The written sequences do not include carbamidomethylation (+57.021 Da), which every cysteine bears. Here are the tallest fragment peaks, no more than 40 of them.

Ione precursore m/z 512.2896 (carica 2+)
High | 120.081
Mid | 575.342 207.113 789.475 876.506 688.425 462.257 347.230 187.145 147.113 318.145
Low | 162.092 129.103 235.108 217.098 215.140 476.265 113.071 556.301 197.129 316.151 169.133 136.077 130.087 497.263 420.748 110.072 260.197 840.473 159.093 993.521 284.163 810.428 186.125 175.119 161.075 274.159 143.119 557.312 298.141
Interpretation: FSTIIDSLK
P(correct): 0.99
PTMs: none
Chemical formula: C47H78N10O15
Calculated mass: 1022.5648 Da
Explained intensity: 79%
Backbone bonds with an ion: 8 of 8
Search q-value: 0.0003
What each peak is:
ion	m/z
imm(F)	120.081
y5	575.342
a2	207.113
y7	789.475
y8	876.506
y6	688.425
y4	462.257
y3	347.230
int TI-CO	187.145
y1	147.113
b3-H2O	318.145
y1-H2O	129.103
b2	235.108
b2-H2O	217.098
int TI	215.140
int TI-H2O	197.129
int IDS	316.151
y1-NH3	130.087
y2	260.197
int IDS-H2O	298.141

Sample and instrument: The sample material stems from Bombyx mori. Conditions of this sample: material: whole animal; time: pupa, day 3 post-pupation; stage: pupa. Digested with trypsin. MS2 spectra: HCD, acquired on Orbitrap Exploris 480.